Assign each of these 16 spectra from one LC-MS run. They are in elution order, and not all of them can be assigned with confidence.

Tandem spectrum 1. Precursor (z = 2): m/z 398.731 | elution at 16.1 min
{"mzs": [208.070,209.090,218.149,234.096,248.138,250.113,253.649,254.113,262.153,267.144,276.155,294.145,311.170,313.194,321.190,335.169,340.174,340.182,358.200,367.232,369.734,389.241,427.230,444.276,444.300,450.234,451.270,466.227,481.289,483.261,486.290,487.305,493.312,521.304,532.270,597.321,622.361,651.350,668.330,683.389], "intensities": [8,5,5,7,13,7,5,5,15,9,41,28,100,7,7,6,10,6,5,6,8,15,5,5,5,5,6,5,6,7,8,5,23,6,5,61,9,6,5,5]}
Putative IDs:
- T(-h2o)VQPIEK (confidence 75%)
Peak annotations:
276.155 y2
294.145 b3-NH3
311.170 b3
340.182 PIE internal
389.241 y3
486.290 y4
493.312 a5
521.304 b5
597.321 y5-NH3

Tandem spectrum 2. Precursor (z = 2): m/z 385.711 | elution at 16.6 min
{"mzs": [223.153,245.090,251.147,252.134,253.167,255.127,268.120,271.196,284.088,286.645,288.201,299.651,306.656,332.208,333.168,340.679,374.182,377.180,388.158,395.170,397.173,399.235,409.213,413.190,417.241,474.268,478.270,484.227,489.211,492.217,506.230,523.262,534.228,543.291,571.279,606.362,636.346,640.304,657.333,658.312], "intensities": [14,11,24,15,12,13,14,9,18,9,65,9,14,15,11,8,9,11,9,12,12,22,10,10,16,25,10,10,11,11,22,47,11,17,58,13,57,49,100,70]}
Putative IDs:
- LNS(-h2o)GELR (confidence 90%)
Peak annotations:
288.201 y2
399.235 y3-H2O
474.268 y4
543.291 y5
640.304 y6-NH3
657.333 y6

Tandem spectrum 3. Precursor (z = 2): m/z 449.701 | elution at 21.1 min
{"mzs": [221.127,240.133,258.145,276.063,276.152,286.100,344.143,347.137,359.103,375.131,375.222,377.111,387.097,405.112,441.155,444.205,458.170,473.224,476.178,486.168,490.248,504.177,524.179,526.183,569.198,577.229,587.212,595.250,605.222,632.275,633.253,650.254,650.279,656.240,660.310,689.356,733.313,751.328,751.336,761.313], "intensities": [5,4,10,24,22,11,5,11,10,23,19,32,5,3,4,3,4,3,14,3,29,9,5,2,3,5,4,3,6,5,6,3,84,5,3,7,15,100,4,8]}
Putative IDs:
- FTC(cam)DVEK (confidence 99%)
Peak annotations:
221.127 a2
258.145 y2-H2O
276.063 C(cam)D internal
276.152 y2
344.143 DVE internal
359.103 TC(cam)D-H2O internal
375.131 C(cam)DV internal
375.222 y3
377.111 TC(cam)D internal
473.224 y4-NH3
476.178 TC(cam)DV internal
490.248 y4
504.177 C(cam)DVE internal
524.179 b4
632.275 y5-H2O
633.253 y5-NH3
650.279 y5
733.313 y6-H2O
751.328 y6

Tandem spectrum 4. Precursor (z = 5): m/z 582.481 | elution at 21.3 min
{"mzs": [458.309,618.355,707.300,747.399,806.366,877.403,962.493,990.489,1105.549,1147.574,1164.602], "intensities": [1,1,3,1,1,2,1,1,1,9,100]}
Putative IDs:
- SMNNVGRPTRPEAANDAAN(deam)GHETLTGAR (confidence 30%)
- SMNNVGRPTRPEAAN(deam)DAANGHETLTGAR (confidence 5%)
- SMN(deam)NVGRPTRPEAANDAANGHETLTGAR (confidence 5%)
- SMNN(deam)VGRPTRPEAANDAANGHETLTGAR (confidence 5%)
Localization is not certain.
Peak annotations for the first candidate:
618.355 y6
747.399 y7

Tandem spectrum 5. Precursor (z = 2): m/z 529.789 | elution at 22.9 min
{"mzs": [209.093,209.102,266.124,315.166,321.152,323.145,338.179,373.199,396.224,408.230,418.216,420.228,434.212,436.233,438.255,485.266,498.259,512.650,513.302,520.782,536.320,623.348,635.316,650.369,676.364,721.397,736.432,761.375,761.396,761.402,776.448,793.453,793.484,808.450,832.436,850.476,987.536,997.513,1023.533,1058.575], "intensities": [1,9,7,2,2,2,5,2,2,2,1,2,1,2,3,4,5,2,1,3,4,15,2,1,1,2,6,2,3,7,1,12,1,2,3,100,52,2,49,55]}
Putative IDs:
- AHGGISVVYR (confidence 70%)
- AHGGLSVVYR (confidence 30%)
These differ only by I and L, which have the same mass.
Peak annotations for the first candidate:
209.102 b2
266.124 b3
315.166 GGIS internal
321.152 y2-NH3
323.145 b4
338.179 y2
418.216 b5-H2O
436.233 b5
485.266 y9-H2O^2+
520.782 prec-H2O^2+
536.320 y4
623.348 y5
721.397 b8
736.432 y6
793.453 y7
850.476 y8
987.536 y9
1058.575 prec

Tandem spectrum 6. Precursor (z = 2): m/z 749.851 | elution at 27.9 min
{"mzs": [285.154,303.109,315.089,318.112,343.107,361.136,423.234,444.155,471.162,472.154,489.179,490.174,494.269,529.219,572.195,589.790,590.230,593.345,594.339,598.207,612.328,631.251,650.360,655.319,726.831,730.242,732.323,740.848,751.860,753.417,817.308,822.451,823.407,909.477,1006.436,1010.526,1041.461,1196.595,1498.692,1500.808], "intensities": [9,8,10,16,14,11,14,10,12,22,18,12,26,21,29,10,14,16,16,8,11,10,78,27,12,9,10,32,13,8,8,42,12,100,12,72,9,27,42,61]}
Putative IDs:
- GNMGETSATGVAFTR (confidence 99%)
Peak annotations:
303.109 b3
318.112 MGE internal
343.107 b4-NH3
423.234 y3
471.162 b5-H2O
472.154 b5-NH3
489.179 b5
494.269 y4
589.790 y12-H2O^2+
590.230 b6
593.345 y5
650.360 y6
655.319 y13-H2O^2+
740.848 prec-H2O^2+
822.451 y8
909.477 y9
1010.526 y10
1196.595 y12
1498.692 prec

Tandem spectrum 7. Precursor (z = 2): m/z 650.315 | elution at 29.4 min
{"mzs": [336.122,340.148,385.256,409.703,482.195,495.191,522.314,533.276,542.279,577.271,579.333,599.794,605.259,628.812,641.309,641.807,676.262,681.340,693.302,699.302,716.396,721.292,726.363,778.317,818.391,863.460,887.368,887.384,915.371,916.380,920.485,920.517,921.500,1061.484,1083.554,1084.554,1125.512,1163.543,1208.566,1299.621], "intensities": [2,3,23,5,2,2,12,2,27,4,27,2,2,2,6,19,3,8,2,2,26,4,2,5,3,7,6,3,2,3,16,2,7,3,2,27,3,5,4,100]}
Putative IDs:
- TDYGFHGHPLR (confidence 99%)
Peak annotations:
336.122 DYG internal
385.256 y3
522.314 y4
542.279 y9^2+
579.333 y5
599.794 y10^2+
641.309 prec-H2O^2+
641.807 prec-NH3^2+
693.302 a6
716.396 y6
721.292 b6
778.317 b7
863.460 y7
887.384 a8
915.371 b8
920.485 y8
1083.554 y9
1125.512 b10
1299.621 prec

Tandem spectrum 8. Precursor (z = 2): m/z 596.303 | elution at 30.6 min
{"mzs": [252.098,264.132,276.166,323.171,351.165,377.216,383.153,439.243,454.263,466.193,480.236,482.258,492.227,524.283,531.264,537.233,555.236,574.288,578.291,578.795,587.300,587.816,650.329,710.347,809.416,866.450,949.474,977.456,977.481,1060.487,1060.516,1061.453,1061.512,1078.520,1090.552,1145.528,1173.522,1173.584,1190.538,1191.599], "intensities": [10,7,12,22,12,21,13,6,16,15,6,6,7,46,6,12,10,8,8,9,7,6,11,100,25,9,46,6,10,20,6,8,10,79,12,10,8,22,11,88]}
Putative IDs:
- IET(-h2o)GVDAFTTR (confidence 90%)
Peak annotations:
276.166 y2
377.216 y3
454.263 a5
482.258 b5
524.283 y4
578.291 y5-NH3
587.300 prec-H2O^2+
710.347 y6
809.416 y7
866.450 y8
949.474 y9
1060.516 y10-H2O
1078.520 y10
1191.599 prec

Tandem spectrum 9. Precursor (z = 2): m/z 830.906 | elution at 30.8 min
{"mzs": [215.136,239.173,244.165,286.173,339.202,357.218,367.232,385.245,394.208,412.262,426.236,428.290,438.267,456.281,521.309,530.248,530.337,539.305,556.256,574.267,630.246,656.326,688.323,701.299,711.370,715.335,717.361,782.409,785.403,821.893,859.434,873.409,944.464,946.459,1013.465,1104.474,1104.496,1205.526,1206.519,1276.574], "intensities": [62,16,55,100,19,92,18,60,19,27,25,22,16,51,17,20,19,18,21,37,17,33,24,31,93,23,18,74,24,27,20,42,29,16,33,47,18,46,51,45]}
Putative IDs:
- TLAVATC(cam)AAC(cam)T(-h2o)VTDPK (confidence 35%)
- TLAVATC(cam)AAC(cam)TVT(-h2o)DPK (confidence 35%)
- TLAVATC(cam)AAC(cam)TVTD(-h2o)PK (confidence 15%)
Localization is not certain.
Peak annotations for the first candidate:
215.136 b2
244.165 y2
286.173 b3
367.232 b4-H2O
385.245 b4
428.290 a5
438.267 b5-H2O
456.281 b5
688.323 y13^2+
715.335 y14-NH3^2+
717.361 b7
821.893 prec-H2O^2+
859.434 b9
873.409 y8
944.464 y9
1104.474 y10
1205.526 y11
1206.519 y11 iso1
1276.574 y12

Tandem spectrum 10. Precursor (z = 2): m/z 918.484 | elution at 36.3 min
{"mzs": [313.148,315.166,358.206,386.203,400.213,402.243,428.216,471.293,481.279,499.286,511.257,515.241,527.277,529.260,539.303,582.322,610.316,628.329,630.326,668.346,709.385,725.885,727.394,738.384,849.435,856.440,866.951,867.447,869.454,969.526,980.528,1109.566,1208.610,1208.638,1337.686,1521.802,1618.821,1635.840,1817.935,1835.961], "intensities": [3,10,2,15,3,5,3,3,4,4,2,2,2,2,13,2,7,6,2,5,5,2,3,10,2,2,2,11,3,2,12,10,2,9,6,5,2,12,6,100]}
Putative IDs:
- TVNALEVELQAQ(deam)HNLR (confidence 95%)
Peak annotations:
315.166 b3
358.206 a4
386.203 b4
402.243 y3
428.216 NALE internal
471.293 a5
481.279 b5-H2O
499.286 b5
539.303 y4
610.316 b6-H2O
628.329 b6
668.346 y5
709.385 b7-H2O
725.885 y12^2+
727.394 b7
856.440 b8
867.447 y7
969.526 b9
980.528 y8
1109.566 y9
1208.638 y10
1337.686 y11
1521.802 y13
1618.821 y14-NH3
1635.840 y14
1835.961 prec

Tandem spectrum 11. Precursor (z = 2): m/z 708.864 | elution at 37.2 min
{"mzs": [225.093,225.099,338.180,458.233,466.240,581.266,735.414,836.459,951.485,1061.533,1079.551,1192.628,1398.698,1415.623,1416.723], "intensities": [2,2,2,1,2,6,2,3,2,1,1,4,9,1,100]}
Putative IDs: unknown

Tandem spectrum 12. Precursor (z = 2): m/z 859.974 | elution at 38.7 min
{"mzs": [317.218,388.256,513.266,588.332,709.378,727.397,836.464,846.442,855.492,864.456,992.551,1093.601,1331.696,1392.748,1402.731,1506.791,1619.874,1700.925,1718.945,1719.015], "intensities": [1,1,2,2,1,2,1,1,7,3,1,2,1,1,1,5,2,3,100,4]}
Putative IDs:
- VLNGELTHPAVAEALGK (confidence 99%)
Peak annotations:
317.218 y3
388.256 y4
513.266 b5
588.332 y6
727.397 b7
836.464 a8
846.442 b8-H2O
855.492 y9
864.456 b8
992.551 y10
1093.601 y11
1331.696 b13
1392.748 y14
1402.731 b14
1506.791 y15
1619.874 y16
1718.945 prec

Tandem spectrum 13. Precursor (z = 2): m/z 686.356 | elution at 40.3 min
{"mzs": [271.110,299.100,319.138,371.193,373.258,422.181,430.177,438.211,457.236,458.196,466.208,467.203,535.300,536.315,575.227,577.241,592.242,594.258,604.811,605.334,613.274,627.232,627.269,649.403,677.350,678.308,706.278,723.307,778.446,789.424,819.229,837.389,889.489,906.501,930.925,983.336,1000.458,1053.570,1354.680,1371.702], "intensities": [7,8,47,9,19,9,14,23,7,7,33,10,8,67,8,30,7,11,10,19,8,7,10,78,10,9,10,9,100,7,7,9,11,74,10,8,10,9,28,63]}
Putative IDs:
- FGNFQELYVVR (confidence 99%)
Peak annotations:
319.138 b3
371.193 QEL internal
373.258 y3
438.211 a4
466.208 b4
536.315 y4
577.241 b5-NH3
594.258 b5
649.403 y5
677.350 prec-H2O^2+
706.278 b6-NH3
723.307 b6
778.446 y6
889.489 y7-NH3
906.501 y7
1053.570 y8
1371.702 prec

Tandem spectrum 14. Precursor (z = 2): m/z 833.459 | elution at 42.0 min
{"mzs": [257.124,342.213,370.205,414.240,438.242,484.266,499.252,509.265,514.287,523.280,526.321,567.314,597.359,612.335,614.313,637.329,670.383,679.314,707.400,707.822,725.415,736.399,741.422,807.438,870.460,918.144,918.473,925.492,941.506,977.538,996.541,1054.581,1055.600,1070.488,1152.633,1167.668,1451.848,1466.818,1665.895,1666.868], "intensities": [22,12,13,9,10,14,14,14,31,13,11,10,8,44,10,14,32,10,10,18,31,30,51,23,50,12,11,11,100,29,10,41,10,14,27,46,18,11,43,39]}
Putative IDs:
- AQGLELIAEARPVEGL (confidence 99%)
Peak annotations:
257.124 b3
342.213 a4
370.205 b4
499.252 b5
514.287 y5
612.335 b6
670.383 y6
707.400 b7-H2O
725.415 b7
741.422 y7
870.460 y8
925.492 b9
941.506 y9
996.541 b10
1054.581 y10
1152.633 b11
1167.668 y11
1466.818 y14

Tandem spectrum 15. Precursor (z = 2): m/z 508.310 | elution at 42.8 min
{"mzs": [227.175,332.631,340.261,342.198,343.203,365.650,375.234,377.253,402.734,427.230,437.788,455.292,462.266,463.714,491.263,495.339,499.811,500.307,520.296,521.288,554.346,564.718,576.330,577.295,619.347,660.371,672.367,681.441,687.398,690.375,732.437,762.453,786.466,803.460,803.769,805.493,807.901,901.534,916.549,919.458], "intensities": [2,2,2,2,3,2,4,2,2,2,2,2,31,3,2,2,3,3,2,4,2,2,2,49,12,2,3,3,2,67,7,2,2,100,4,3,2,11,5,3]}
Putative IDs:
- VILLDSVTR (confidence 99%)
Peak annotations:
227.175 IL internal
340.261 ILL internal
375.234 y3
462.266 y4
577.295 y5
672.367 y6-H2O
690.375 y6
803.460 y7
916.549 y8

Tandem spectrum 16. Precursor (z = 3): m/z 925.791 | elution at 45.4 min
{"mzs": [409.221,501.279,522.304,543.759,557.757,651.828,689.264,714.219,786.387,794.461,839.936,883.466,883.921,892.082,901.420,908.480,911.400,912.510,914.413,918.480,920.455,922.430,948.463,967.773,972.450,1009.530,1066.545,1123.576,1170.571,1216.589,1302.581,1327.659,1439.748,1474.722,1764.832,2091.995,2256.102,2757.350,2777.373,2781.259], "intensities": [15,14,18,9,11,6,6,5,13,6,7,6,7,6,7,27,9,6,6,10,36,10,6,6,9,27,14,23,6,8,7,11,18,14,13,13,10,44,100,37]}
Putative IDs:
- VDKPLETVMSNSFGFGGTN(deam)GTLIFSR (confidence 80%)
Peak annotations:
409.221 y3
522.304 y4
883.921 b17^2+
908.480 y8
1009.530 y9
1066.545 y10
1123.576 y11
1327.659 y13
1474.722 y14

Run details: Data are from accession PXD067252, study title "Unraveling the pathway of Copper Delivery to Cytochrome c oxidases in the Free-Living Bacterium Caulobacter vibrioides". Sample species: Caulobacter vibrioides NA1000. Conditions of this sample: strain: NA1000; material: whole cells. Digestion was done with trypsin. The spectra were recorded on timsTOF Pro.